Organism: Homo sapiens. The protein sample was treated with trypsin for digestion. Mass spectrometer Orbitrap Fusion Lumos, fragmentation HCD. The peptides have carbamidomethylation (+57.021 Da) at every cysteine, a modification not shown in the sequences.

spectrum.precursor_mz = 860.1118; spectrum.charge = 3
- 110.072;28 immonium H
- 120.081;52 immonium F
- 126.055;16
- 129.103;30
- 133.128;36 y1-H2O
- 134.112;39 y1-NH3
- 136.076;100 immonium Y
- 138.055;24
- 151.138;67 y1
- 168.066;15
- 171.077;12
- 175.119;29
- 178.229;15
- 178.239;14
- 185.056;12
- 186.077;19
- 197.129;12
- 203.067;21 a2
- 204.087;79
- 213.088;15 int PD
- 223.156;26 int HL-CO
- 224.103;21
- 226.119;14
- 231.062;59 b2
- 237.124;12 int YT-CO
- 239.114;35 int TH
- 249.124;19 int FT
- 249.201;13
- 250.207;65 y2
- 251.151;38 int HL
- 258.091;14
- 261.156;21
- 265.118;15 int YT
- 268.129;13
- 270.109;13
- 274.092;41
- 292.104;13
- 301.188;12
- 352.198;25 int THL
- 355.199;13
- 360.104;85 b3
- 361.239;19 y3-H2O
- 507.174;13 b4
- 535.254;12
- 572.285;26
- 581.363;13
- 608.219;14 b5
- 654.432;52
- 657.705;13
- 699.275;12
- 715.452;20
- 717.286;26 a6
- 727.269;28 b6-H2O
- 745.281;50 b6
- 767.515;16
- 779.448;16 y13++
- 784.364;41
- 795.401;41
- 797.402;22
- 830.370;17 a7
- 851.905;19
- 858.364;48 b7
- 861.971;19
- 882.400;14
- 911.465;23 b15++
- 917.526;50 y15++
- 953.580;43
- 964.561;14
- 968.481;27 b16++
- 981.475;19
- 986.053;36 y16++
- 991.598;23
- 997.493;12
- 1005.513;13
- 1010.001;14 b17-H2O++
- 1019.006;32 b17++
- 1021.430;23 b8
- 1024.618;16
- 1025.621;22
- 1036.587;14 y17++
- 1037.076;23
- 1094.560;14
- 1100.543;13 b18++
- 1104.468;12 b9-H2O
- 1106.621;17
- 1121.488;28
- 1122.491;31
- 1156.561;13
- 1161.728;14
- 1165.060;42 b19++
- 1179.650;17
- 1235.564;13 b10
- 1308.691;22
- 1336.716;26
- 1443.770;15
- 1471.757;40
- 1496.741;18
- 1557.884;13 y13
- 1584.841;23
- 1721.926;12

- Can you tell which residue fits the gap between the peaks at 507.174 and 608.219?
  The distance between the peaks is 101.045, which fits the residue mass of threonine (T), 101.048.

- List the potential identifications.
  DDEFTHLYTLIVR(+6)PDNTYEVK(+4)
Confidence: 0.99

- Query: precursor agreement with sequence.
  The calculated m/z equals 860.1071; accordingly, the error equals +5.4 ppm.

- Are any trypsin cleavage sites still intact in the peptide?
  Zero missed sites.

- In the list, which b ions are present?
  b2, b3, b4, b5, b6, b7, b8, b10, b15, b16, b17, b18 and b19.